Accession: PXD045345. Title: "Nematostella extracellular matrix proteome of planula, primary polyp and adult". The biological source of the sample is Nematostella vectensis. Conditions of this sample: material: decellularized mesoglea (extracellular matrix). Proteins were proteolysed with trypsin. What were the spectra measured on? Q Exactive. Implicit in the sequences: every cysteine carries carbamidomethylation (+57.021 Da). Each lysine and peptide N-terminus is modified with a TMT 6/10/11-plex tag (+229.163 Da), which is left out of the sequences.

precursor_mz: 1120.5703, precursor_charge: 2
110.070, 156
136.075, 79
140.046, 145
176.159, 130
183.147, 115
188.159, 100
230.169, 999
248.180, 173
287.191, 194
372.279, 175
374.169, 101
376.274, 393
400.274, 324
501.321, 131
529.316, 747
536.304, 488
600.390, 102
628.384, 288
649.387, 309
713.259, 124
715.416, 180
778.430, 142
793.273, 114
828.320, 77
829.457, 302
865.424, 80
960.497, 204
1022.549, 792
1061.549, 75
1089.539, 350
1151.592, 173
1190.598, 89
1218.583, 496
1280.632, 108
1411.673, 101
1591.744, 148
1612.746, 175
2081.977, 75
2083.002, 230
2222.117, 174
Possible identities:
- GIEVSNMEEPFEICK [99%]
PTMs: only the fixed ones
Elemental formula: C92[13C]8H160N20[15N]2O31S2
Calculated mass: 2239.1270 Da
Error: -0.4 ppm
Share of listed intensity explained: 80%
Bonds covered: 13 of 14
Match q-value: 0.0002
Stretches of unproven order: P10-F11
What each peak is: cleaved tag = 230.169; b1 = 287.191; a2 = 372.279; internal EPF = 374.169; y1 = 376.274; b2 = 400.274; a3 = 501.321; b3 = 529.316; y2 = 536.304; a4 = 600.390; b4 = 628.384; y3 = 649.387; b5 = 715.416; y4 = 778.430; b6 = 829.457; b7 = 960.497; y6 = 1022.549; a8 = 1061.549; b8 = 1089.539; y7 = 1151.592; b9 = 1218.583; y8 = 1280.632; y9 = 1411.673; b12 = 1591.744; y11 = 1612.746